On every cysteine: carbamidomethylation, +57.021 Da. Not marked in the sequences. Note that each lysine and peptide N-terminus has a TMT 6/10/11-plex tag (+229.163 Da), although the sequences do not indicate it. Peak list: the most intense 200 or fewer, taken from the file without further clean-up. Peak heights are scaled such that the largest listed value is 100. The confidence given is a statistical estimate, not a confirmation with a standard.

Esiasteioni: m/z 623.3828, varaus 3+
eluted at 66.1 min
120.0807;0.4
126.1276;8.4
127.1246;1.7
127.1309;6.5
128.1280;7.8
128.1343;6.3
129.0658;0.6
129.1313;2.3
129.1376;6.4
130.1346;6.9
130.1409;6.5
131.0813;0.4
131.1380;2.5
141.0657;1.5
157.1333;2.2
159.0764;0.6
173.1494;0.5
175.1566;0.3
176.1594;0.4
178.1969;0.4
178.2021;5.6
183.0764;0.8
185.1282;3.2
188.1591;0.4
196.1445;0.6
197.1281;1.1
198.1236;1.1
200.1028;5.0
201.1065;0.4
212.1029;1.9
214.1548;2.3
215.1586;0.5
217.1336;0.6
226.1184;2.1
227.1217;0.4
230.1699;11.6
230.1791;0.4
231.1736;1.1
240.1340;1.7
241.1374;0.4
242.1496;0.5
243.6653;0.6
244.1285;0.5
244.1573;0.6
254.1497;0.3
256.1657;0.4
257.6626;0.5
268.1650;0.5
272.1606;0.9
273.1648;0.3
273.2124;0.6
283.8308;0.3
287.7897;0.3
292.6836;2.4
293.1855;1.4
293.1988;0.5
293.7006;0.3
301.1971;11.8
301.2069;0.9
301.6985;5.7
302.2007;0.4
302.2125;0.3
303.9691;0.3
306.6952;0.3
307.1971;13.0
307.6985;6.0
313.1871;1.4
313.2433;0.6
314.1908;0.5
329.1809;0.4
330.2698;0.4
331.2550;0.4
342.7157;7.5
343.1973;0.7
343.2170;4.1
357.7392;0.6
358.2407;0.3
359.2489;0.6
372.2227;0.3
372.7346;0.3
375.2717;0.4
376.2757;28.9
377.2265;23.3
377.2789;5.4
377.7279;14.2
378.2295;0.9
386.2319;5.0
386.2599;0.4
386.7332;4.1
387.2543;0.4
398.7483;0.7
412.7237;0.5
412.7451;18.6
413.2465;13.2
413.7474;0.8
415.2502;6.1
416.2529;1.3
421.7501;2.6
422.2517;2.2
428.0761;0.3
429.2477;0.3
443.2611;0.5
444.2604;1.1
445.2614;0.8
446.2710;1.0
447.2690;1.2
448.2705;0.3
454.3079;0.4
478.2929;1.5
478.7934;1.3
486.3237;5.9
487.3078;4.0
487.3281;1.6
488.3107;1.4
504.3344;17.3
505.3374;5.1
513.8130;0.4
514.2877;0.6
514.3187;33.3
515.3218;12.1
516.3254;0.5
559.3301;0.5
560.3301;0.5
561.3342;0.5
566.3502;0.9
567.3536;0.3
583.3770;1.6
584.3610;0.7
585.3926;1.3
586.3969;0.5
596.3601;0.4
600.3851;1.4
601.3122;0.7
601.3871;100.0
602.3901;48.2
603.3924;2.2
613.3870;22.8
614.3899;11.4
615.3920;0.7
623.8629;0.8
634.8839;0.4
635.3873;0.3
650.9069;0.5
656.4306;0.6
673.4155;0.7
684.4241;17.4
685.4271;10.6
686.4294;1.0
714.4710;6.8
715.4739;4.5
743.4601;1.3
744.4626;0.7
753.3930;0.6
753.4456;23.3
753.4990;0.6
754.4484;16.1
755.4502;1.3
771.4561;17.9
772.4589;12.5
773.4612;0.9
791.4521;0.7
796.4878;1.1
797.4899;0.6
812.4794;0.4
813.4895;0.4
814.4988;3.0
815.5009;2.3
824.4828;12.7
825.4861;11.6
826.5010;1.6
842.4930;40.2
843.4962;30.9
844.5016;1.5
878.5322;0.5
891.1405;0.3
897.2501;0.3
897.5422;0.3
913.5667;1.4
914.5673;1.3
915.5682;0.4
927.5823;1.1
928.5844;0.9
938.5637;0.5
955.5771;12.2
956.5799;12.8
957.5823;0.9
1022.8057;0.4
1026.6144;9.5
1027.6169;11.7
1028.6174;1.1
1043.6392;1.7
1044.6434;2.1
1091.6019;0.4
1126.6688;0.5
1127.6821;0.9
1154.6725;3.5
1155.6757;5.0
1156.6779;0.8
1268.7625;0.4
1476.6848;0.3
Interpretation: ANVVASALAQIPQK
Confidence in the match: high
PTMs: only the fixed ones
Chemical formula: C78[13C]8H148N20[15N]2O23
Calculated monoisotopic mass: 1867.1297 Da
Precursor mass error: -1.7 ppm
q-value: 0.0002
Protein match: UDP-glucuronosyltransferase (Ugt2b1, Q8R084)
Precursor neutral mass: 1867.127 Da
Order not shown by the fragments: none
Assignments: 376.2757 = y1 | 504.3344 = y2 | 601.3871 = y3 | 301.1971 = y3(2+) | 714.4710 = y4 | 357.7392 = y4(2+) | 913.5667 = y6 | 301.2069 = b1 | 415.2502 = b2 | 514.3187 = b3 | 613.3870 = b4 | 684.4241 = b5 | 771.4561 = b6 | 842.4930 = b7 | 955.5771 = b8 | 1026.6144 = b9 | 1154.6725 = b10 | 359.2489 = y1-NH3 | 487.3078 = y2-NH3 | 244.1573 = y2-NH3(2+) | 583.3770 = y3-H2O | 584.3610 = y3-NH3 | 292.6836 = y3-NH3(2+) | 596.3601 = b4-NH3 | 753.4456 = b6-H2O | 824.4828 = b7-H2O | 273.2124 = a1 | 387.2543 = a2 | 486.3237 = a3 | 585.3926 = a4 | 656.4306 = a5 | 743.4601 = a6 | 814.4988 = a7 | 927.5823 = a8 | 131.0813 = int(AS-CO) | 141.0657 = int(AS-H2O) | 157.1333 = int(AL-CO) | 159.0764 = int(AS) | 185.1282 = int(AL) | 198.1236 = int(PQ-CO) | 200.1028 = int(AQ) | 214.1548 = int(QI-CO) | 226.1184 = int(PQ) | 242.1496 = int(QI) | 254.1497 = int(SAL-H2O) | 256.1657 = int(ALA) | 272.1606 = int(SAL) | 313.1871 = int(NVV) | 329.1809 = int(VASA) | 343.1973 = int(ASAL) | 230.1699 = whole tag | 126.1276 = reporter | 127.1246 = reporter | 127.1309 = reporter | 128.1280 = reporter | 128.1343 = reporter | 129.1313 = reporter | 129.1376 = reporter | 130.1346 = reporter | 130.1409 = reporter | 131.1380 = reporter | 201.1065 = int(AQ) isotope | 215.1586 = int(QI-CO) isotope | 227.1217 = int(PQ) isotope | 231.1736 = whole tag isotope | 273.1648 = int(SAL) isotope | 293.1855 = y3-NH3(2+) isotope | 301.6985 = y3(2+) isotope | 302.2007 = y3(2+) 2nd isotope | 302.2125 = b1 isotope | 314.1908 = int(NVV) isotope | 358.2407 = y4(2+) isotope | 377.2789 = y1 isotope | 416.2529 = b2 isotope | 487.3281 = a3 isotope | 488.3107 = y2-NH3 isotope | 505.3374 = y2 isotope | 515.3218 = b3 isotope | 516.3254 = b3 2nd isotope | 586.3969 = a4 isotope | 602.3901 = y3 isotope | 603.3924 = y3 2nd isotope | 614.3899 = b4 isotope | 615.3920 = b4 2nd isotope | 685.4271 = b5 isotope | 686.4294 = b5 2nd isotope | 715.4739 = y4 isotope | 744.4626 = a6 isotope | 754.4484 = b6-H2O isotope | 755.4502 = b6-H2O 2nd isotope | 772.4589 = b6 isotope | 773.4612 = b6 2nd isotope | 815.5009 = a7 isotope | 825.4861 = b7-H2O isotope | 843.4962 = b7 isotope | 844.5016 = b7 2nd isotope | 914.5673 = y6 isotope | 915.5682 = y6 2nd isotope | 928.5844 = a8 isotope | 956.5799 = b8 isotope | 957.5823 = b8 2nd isotope | 1027.6169 = b9 isotope | 1028.6174 = b9 2nd isotope | 1155.6757 = b10 isotope | 1156.6779 = b10 2nd isotope

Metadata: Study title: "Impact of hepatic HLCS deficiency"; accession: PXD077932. The biological source of the sample is Mus musculus. Experimental condition: run type: fraction series; material: liver; genotype: Hlcs floxed; time: 24 h fasted; tmt mix: eGFP-injected control and iCre-injected Hlcs liver knockout; fraction: 12. The digestion used trypsin. Recorded with HCD fragmentation (instrument: Orbitrap Fusion Lumos).